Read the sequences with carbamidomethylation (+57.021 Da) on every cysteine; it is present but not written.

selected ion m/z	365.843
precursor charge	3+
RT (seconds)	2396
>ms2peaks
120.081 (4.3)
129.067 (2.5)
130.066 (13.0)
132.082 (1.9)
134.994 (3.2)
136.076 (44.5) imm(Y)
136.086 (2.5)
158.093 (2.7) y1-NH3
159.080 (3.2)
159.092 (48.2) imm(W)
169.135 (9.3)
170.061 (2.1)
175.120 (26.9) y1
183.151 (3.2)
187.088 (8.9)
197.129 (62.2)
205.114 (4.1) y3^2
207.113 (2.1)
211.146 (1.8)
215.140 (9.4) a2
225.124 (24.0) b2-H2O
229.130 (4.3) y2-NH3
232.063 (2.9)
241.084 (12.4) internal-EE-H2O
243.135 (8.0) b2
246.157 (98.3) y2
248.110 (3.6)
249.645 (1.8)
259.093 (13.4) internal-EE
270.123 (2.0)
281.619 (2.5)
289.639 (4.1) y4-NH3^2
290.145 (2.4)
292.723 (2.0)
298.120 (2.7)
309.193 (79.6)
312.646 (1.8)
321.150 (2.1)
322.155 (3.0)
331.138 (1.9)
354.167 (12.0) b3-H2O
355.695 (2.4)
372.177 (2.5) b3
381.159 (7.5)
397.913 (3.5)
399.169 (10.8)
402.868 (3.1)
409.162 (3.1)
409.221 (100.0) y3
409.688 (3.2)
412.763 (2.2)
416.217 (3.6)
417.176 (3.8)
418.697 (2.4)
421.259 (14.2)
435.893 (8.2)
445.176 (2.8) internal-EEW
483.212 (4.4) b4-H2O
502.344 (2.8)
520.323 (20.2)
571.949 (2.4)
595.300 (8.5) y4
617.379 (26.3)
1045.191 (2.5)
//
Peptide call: ELEEWYAR
Certainty: 99%
PTMs: none
Molecular formula: C50H70N12O16
Source protein: Clathrin light chain A (CLTA, P09496)
Location: 142-149
Taxon: Homo sapiens
Precursor neutral mass: 1094.507 Da
Residues the ladder does not order: E1-L2

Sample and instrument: Sampled organism(s): Homo sapiens. The enzyme used for digestion was trypsin. Fragmentation mode: HCD.